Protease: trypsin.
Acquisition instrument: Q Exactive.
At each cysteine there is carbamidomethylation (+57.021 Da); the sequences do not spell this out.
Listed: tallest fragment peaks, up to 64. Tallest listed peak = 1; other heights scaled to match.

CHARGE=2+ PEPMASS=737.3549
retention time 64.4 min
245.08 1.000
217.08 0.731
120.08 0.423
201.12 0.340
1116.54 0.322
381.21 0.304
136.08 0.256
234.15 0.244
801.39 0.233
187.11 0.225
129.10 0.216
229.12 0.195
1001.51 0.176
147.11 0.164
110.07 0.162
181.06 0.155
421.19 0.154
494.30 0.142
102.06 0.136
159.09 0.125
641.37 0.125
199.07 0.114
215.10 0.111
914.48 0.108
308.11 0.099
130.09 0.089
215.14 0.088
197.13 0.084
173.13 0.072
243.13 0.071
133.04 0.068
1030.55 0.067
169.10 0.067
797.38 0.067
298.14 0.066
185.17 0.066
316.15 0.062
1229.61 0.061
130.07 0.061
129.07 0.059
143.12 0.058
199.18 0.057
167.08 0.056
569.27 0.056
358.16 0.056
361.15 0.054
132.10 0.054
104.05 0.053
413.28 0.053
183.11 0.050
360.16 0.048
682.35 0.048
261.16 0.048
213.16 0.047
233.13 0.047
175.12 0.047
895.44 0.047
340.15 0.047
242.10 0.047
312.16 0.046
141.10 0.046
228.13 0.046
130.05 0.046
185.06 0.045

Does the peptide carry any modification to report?
Modifications to report: none.

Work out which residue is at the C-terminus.
Lysine, symbol K.

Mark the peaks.
147.11 y1, 234.15 y2, 381.21 y3, 494.30 y4, 641.37 y5, 801.39 y6, 914.48 y7, 1001.51 y8, 1116.54 y9, 245.08 b2, 358.16 b3, 129.10 y1-H2O, 130.09 y1-NH3, 340.15 b3-H2O, 217.08 a2, 173.13 int(SL-CO), 183.11 int(SL-H2O), 201.12 int(SL), 215.14 int(EI-CO), 229.12 int(ID), 243.13 int(EI), 261.16 int(FL), 298.14 int(IDS-H2O), 308.11 int(CF), 316.15 int(IDS), 361.15 int(SLC), 421.19 int(LCF), 102.06 immonium E, 120.08 immonium F, 133.04 immonium C(cam)

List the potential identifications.
* DEIDSLCFLFSK, probability 0.99

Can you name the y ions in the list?
y1, y2, y3, y4, y5, y6, y7, y8 and y9.

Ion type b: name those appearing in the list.
b2 and b3.

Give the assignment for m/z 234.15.
Peak m/z 234.15 -> y2: the last 2 residues (SK), charge 1+.